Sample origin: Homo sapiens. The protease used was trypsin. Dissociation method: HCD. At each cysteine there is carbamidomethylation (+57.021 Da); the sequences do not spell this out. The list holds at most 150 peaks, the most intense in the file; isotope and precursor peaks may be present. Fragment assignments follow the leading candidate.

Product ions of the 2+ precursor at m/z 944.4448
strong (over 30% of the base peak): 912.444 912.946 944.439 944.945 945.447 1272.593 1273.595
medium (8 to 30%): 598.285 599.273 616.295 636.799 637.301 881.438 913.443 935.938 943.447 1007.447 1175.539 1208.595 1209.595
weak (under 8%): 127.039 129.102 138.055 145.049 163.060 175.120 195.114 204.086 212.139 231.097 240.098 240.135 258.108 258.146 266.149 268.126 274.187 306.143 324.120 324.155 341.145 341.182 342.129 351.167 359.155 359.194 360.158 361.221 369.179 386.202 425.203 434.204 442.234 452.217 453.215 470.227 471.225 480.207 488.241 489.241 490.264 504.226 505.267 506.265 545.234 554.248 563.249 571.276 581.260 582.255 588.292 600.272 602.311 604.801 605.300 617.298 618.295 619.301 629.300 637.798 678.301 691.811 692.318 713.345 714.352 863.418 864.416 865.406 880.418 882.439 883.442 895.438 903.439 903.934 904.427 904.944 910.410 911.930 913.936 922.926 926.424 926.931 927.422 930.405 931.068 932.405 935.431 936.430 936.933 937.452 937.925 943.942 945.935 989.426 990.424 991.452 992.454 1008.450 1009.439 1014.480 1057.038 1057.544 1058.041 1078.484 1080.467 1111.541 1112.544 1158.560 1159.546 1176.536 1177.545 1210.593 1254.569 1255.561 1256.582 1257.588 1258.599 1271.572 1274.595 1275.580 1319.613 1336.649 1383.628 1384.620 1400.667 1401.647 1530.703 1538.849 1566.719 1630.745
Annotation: 175.12 [y(1)]; 274.19 [y(2)]; 361.22 [y(3)]; 490.26 [y(4)]; 619.30 [y(5)]; 1007.45 [y(9)]; 504.23 [y(9)(2+)]; 1078.48 [y(10)]; 1175.54 [y(11)]; 1272.59 [y(12)]; 636.80 [y(12)(2+)]; 1400.67 [y(13)]; 1630.75 [y(15)]; 258.15 [b(2)]; 359.19 [b(3)]; 488.24 [b(4)]; 616.30 [b(5)]; 713.35 [b(6)]; 881.44 [b(8)]; 943.45 [y(9)-CH4SO]; 990.42 [y(9)-NH3]; 1111.54 [y(11)-CH4SO]; 1208.60 [y(12)-CH4SO]; 1254.57 [y(12)-H2O]; 604.80 [y(12)-CH4SO(2+)]; 1336.65 [y(13)-CH4SO]; 1383.63 [y(13)-NH3]; 692.32 [y(13)-NH3(2+)]; 240.14 [b(2)-H2O]; 341.18 [b(3)-H2O]; 470.23 [b(4)-H2O]; 598.29 [b(5)-H2O]; 599.27 [b(5)-NH3]; 863.42 [b(8)-H2O]; 912.44 [prec-CH4SO(2+)]; 935.43 [prec-H2O(2+)]; 935.94 [prec-NH3(2+)]; 944.44 [prec(2+)]; 195.11 [int(PP)]; 231.10 [int(ET)]; 240.10 [int(EQ-H2O)]; 258.11 [int(EQ)]; 266.15 [int(PPA)]; 341.15 [int(TEQ-H2O)]; 359.16 [int(TEQ)]; 452.22 [int(EQPP)]; 360.16 [int(TEQ) 13C]; 489.24 [b(4) 13C]; 600.27 [b(5)-NH3 13C]; 605.30 [y(12)-CH4SO(2+) 13C]; 617.30 [b(5) 13C]; 637.30 [y(12)(2+) 13C]; 637.80 [y(12)(2+) 13C2]; 714.35 [b(6) 13C]; 864.42 [b(8)-H2O 13C]; 882.44 [b(8) 13C]; 883.44 [b(8) 13C2]; 912.95 [prec-CH4SO(2+) 13C]; 913.44 [prec-CH4SO(2+) 13C2]; 944.95 [prec(2+) 13C]; 945.45 [prec(2+) 13C2]; 1008.45 [y(9) 13C]; 1112.54 [y(11)-CH4SO 13C]; 1176.54 [y(11) 13C]; 1177.55 [y(11) 13C2]; 1209.60 [y(12)-CH4SO 13C]; 1210.59 [y(12)-CH4SO 13C2]; 1255.56 [y(12)-H2O 13C]; 1273.60 [y(12) 13C]; 1274.60 [y(12) 13C2]; 1384.62 [y(13)-NH3 13C]
Top candidate: KETEQPPAPGSM(+15.99)EESVR
Confidence: 99%
Not ruled out: none in contention
PTMs: oxidation on M12; Precursor error: +3.7 ppm; Explained intensity: 87%; Backbone bonds with an ion: 12 of 16; Organism: Homo sapiens